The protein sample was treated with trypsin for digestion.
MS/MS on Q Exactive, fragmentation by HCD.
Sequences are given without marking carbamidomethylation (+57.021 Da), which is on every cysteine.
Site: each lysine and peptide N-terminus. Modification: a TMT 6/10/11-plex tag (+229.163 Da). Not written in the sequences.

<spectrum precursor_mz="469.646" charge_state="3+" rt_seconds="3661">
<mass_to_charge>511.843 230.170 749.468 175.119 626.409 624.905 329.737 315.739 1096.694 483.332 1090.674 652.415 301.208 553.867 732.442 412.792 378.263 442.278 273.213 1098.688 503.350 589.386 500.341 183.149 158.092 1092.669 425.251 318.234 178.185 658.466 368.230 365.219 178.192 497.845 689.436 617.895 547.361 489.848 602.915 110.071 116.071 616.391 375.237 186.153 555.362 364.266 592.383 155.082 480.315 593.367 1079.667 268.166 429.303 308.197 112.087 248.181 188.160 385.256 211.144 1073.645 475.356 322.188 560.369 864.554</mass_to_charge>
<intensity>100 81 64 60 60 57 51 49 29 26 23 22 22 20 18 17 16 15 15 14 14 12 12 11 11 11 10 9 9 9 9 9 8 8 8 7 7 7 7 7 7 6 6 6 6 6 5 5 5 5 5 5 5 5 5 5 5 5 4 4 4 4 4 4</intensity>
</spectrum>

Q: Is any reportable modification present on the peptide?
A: No, none.

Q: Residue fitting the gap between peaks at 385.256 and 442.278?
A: The interval measures 57.022 and matches glycine (G), residue mass 57.021.

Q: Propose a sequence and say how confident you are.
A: {"AKPPLGPLR": "99%"}

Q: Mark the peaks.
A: 175.12 y1, 385.26 y3, 442.28 y4, 555.36 y5, 652.42 y6, 749.47 y7, 375.24 y7^2, 553.87 y8^2, 301.21 b1, 658.47 b2, 329.74 b2^2, 378.26 b3^2, 483.33 b5^2, 511.84 b6^2, 560.37 b7^2, 158.09 y1-NH3, 368.23 y3-NH3, 425.25 y4-NH3, 732.44 y7-NH3, 273.21 a1, 155.08 int. GP, 183.15 int. PL-CO, 211.14 int. PL, 268.17 int. PLG, 308.20 int. PPL, 365.22 int. PPLG, 112.09 immonium R-NH3, 230.17 tag ion

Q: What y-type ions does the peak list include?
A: y1, y3, y4, y5, y6, y7 and y8.

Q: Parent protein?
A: Liver carboxylesterase 1 (CES1, P23141), residues 56 to 64 (not unique: other genes encoding it, 2).